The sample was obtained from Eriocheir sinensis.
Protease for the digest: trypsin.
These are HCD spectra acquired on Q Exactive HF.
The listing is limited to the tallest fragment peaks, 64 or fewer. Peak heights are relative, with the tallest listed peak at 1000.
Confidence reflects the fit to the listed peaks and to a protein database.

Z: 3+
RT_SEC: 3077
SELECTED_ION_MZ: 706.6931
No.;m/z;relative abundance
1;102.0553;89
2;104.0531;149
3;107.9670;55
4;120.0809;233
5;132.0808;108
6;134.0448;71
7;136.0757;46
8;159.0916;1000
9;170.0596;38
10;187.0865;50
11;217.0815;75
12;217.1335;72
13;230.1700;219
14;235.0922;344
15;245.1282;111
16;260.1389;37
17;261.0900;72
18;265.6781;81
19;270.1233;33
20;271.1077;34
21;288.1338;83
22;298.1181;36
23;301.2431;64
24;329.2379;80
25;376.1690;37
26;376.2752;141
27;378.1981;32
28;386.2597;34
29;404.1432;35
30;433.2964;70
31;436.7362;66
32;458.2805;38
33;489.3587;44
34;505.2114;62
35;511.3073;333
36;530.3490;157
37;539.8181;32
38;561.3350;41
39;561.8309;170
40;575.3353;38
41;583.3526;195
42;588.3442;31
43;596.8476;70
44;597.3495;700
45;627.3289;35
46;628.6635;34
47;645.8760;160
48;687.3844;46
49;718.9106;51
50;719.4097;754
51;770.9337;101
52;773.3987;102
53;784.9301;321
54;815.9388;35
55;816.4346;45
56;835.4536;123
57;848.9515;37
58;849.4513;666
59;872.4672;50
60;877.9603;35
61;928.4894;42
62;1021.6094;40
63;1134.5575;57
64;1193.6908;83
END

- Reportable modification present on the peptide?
  Yes, this peptide has a TMT 6/10/11-plex tag on the N-terminus and a TMT 6/10/11-plex tag on K4.

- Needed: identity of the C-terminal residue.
  D, that is, aspartate.

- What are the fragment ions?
  y1 (134.0448) | y2 (235.0922) | b1 (329.2379) | b2 (386.2597) | b5 (1021.6094) | b5(2+) (511.3073) | b6(2+) (561.8309) | b7 (1193.6908) | b7(2+) (597.3495) | b8(2+) (645.8760) | b9(2+) (719.4097) | b10(2+) (784.9301) | b11(2+) (849.4513) | y2-18 (217.0815) | b7-18(2+) (588.3442) | a1 (301.2431) | internal PF-28 (217.1335) | internal PF (245.1282) | internal WT-28 (260.1389) | internal ME (261.0900) | internal WT-18 (270.1233) | internal WT (288.1338) | internal PFM (376.1690) | internal PFME (505.2114) | imm E (102.0553) | imm M (104.0531) | imm F (120.0809) | imm Y (136.0757) | imm W (159.0916) | whole tag (230.1700)

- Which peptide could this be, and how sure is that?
  [TMT6plex]-VGYK[TMT6plex]DTAPFMEWTD [firm]

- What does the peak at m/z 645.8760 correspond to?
  At m/z 645.8760 the ion is b8(2+), which denotes the first 8 residues (VGYKDTAP), charge 2+.

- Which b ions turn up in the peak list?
  b1, b2, b5, b6, b7, b8, b9, b10 and b11.